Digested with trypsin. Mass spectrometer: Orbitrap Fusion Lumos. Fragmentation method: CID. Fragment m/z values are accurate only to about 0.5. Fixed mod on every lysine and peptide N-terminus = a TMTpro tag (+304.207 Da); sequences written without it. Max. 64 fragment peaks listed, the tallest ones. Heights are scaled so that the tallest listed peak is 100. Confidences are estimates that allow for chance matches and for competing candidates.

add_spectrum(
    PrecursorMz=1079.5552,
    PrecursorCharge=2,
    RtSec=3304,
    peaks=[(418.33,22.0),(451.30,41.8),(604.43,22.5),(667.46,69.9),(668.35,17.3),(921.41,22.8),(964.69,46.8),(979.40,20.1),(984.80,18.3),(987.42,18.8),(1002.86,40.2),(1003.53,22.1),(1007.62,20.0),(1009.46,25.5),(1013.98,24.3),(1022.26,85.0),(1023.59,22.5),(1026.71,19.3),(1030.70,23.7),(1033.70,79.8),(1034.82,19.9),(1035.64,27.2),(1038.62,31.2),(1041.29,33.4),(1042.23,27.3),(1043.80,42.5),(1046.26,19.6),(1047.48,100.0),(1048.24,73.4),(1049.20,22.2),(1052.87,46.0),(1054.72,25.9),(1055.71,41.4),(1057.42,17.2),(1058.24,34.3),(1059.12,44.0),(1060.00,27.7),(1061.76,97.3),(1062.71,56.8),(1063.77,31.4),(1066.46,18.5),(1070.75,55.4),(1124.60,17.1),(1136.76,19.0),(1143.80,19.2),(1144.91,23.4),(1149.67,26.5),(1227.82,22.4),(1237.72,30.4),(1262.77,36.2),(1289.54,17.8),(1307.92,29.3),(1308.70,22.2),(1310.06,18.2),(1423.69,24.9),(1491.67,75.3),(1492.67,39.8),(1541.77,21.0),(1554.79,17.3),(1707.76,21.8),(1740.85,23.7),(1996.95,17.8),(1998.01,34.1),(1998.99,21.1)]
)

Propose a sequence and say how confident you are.
LGEMWNNLNDSEK - 99%

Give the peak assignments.
451.30 y1 +K; 667.46 y3 +SE; 1009.46 y6 +LND; 1237.72 y8 +NN; 1423.69 y9 +W; 1554.79 y10 +M; 1740.85 y12 +GE; 418.33 b1 +L; 604.43 b3 +GE; 921.41 b5 +MW; 1035.64 b6 +N; 1149.67 b7 +N; 1262.77 b8 +L; 1491.67 b10 +ND; 1707.76 b12 +SE; 1007.62 a6; 1070.75 precursor-H2O++; 668.35 y3 isotope; 1492.67 b10 isotope

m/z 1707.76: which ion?
The peak at m/z 1707.76 comes from b12, that is, the first 12 residues (LGEMWNNLNDSE), charge 1+.

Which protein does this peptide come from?
High mobility group protein B3 (HMGB3, O15347), residues 127 to 139.

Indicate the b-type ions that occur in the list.
b1, b3, b5, b6, b7, b8, b10 and b12.

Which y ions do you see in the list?
y1, y3, y6, y8, y9, y10 and y12.